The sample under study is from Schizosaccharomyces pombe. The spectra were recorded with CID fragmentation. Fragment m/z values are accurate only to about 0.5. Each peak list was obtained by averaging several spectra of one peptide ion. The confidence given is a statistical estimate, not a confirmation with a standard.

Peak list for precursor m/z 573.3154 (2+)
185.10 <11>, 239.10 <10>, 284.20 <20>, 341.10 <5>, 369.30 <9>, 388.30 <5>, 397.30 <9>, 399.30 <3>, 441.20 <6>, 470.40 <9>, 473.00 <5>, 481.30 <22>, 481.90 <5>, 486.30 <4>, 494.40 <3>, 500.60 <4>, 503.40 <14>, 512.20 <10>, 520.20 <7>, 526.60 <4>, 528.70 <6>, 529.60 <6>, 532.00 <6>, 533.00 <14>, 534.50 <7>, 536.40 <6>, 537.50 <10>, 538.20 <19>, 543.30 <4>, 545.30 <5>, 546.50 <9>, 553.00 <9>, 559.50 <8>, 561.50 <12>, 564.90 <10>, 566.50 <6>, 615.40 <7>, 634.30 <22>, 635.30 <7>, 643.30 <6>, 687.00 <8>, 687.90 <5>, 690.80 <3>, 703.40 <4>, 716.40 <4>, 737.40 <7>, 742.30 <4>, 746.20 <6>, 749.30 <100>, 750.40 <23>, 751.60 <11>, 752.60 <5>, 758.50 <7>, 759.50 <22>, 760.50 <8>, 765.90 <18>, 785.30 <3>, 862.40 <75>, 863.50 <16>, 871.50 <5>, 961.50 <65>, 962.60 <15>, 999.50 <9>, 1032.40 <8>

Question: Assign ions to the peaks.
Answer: {"y3 +LQK": 388.30, "y4 +D": 503.40, "y5 +M": 634.30, "y6 +D": 749.30, "y7 +L": 862.40, "y8 +V": 961.50, "y8^2": 481.30, "b2 +IA": 185.10, "b3 +V": 284.20, "b4 +L": 397.30, "b5 +D": 512.20, "b6 +M": 643.30, "b7 +D": 758.50, "b8 +L": 871.50, "b9 +Q": 999.50, "y4-NH3": 486.30, "b5-H2O": 494.40, "a4": 369.30, "a6": 615.40, "y5+i": 635.30, "y6+i": 750.40, "y7+i": 863.50, "y8+i": 962.60}

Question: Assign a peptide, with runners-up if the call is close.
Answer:
1. IAVLDMDLQK, probability 99%